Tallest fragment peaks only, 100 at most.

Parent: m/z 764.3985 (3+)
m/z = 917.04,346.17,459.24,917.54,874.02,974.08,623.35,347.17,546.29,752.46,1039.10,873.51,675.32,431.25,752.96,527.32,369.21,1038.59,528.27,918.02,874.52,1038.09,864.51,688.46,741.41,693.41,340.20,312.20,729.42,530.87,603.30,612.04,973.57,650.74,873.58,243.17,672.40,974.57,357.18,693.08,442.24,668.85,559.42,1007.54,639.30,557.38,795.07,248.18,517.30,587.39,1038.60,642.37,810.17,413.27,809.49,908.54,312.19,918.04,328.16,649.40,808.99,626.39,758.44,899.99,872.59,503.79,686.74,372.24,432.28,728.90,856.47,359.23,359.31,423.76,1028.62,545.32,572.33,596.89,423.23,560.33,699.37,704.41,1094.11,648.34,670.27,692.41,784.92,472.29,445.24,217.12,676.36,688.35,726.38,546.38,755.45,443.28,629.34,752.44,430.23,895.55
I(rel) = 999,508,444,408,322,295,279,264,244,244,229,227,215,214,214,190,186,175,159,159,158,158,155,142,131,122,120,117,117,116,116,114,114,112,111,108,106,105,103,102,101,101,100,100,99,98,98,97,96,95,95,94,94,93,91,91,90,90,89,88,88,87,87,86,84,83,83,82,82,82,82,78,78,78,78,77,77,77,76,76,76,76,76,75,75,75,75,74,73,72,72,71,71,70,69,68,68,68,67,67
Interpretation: SEELSEIDASTAK[Carboxymethyl]ALESILVK
Probability correct: 65%
Peak assignments: y3 +LVK at 359.23, y4 +I at 472.29, y5 +S at 559.42, y6 +E at 688.46, y8 +AL at 872.59, y14++ at 752.46, y15++ +I at 808.99, y16++ +E at 873.51, y17++ +S at 917.04, y18++ +L at 973.57, y19++ +E at 1038.09, b2 +SE at 217.12, b3 +E at 346.17, b4 +L at 459.24, b5 +S at 546.29, b6 +E at 675.32, b3-H2O at 328.16, a4 at 431.25, precursor-H2O+++ at 758.44, b6 M+1 at 676.36

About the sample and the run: The sample was obtained from Saccharomyces cerevisiae. Sample details: strain: BY4741; material: isolated vacuoles; genotype: vps35 deletion; time: stationary phase. Proteins were proteolysed with trypsin. Fragment m/z values are accurate only to about 0.5.